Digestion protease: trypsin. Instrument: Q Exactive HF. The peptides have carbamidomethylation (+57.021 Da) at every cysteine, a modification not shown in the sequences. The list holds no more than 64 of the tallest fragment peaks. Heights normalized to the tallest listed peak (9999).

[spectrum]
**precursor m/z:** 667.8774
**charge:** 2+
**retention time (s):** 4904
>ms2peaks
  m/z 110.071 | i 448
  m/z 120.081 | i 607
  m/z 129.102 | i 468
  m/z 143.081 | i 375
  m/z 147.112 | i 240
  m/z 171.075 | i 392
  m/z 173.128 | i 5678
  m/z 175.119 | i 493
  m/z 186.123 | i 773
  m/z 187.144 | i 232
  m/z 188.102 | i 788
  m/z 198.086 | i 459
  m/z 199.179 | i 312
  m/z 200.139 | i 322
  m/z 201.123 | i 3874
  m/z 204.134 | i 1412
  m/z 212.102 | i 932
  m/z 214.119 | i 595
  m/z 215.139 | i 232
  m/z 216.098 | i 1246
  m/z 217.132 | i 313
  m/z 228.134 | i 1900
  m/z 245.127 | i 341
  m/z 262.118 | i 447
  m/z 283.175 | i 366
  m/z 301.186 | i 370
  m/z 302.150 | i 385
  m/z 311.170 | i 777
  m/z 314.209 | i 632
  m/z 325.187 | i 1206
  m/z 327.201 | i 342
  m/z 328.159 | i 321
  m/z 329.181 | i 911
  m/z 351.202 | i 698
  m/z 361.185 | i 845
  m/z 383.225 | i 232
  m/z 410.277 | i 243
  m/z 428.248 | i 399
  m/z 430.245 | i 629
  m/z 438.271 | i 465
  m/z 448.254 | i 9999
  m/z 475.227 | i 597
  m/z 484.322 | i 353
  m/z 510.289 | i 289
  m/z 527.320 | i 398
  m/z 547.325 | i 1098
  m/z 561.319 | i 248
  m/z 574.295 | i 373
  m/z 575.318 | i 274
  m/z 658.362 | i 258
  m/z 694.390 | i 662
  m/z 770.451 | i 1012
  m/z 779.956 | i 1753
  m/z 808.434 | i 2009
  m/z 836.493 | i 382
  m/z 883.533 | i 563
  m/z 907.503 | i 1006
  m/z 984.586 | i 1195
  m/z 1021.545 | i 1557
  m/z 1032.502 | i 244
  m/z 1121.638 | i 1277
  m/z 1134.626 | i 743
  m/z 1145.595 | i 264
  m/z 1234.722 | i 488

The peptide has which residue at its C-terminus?
K, lysine.

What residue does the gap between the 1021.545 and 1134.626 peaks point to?
The gap is 113.081, which matches leucine or isoleucine (L/I), residue mass 113.084.

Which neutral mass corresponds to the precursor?
It is 1333.740 Da, since (m/z − 1.00728) × 2 gives that value.

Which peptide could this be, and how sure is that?
1. SIINVNFVPFGK, very strong, 99%

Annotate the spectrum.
[(448.25, "y4"), (173.13, "a2"), (201.12, "b2"), (808.43, "y7"), (228.13, "internal IN"), (1021.55, "y9"), (204.13, "y2"), (547.33, "y5"), (907.50, "y8"), (361.19, "internal VNF"), (186.12, "y2-H2O"), (1134.63, "y10"), (351.20, "y3"), (694.39, "y6"), (314.21, "b3"), (430.25, "y4-H2O"), (120.08, "immonium F"), (475.23, "internal NVNF"), (214.12, "internal NV"), (129.10, "y1-H2O"), (262.12, "internal NF"), (428.25, "b4"), (527.32, "b5"), (302.15, "internal PFG"), (327.20, "internal INV"), (245.13, "internal PF"), (200.14, "internal IN-CO"), (328.16, "internal NVN"), (217.13, "internal PF-CO"), (510.29, "b5-NH3"), (147.11, "y1")]
Probable second peptide in the scan: NTLLPNILHTIGQTPLVR (3+), giving y1 175.12, b2 216.10, b3 329.18, y4 484.32, y7 770.45, y8 883.53, y9 984.59, y10 1121.64, y11 1234.72